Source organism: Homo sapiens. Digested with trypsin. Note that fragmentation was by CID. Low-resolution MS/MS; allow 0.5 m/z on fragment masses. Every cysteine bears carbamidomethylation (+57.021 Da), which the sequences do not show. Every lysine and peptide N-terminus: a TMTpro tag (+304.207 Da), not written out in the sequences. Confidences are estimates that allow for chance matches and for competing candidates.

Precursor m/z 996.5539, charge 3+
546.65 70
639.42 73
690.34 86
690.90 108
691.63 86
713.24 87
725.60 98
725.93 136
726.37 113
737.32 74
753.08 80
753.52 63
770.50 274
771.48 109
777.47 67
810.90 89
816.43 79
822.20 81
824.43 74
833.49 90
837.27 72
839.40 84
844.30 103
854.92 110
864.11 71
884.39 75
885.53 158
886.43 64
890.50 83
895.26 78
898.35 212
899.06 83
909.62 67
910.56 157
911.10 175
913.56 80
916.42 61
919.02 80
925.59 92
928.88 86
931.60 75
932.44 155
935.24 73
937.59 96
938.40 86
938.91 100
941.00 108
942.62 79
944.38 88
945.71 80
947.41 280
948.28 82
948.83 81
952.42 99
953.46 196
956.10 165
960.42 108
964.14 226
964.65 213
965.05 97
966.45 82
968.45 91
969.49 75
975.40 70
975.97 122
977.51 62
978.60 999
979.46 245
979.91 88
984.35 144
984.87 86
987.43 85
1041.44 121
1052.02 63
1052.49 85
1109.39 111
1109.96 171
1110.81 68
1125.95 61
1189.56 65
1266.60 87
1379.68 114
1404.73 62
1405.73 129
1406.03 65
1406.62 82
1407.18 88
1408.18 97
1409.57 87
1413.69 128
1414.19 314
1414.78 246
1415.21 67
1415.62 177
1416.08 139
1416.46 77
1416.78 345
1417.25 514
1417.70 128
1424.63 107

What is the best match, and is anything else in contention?
KQLLCGAAIGTHEDDKYR (high)

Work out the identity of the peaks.
mz,ion
770.50,y3
885.53,y4
1266.60,y7
1424.63,y9
978.60,b3
725.93,b8++
1052.02,b14++
753.52,y3-NH3
771.48,y3 M+1
886.43,y4 M+1
979.46,b3 M+1

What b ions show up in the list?
b3, b8 and b14.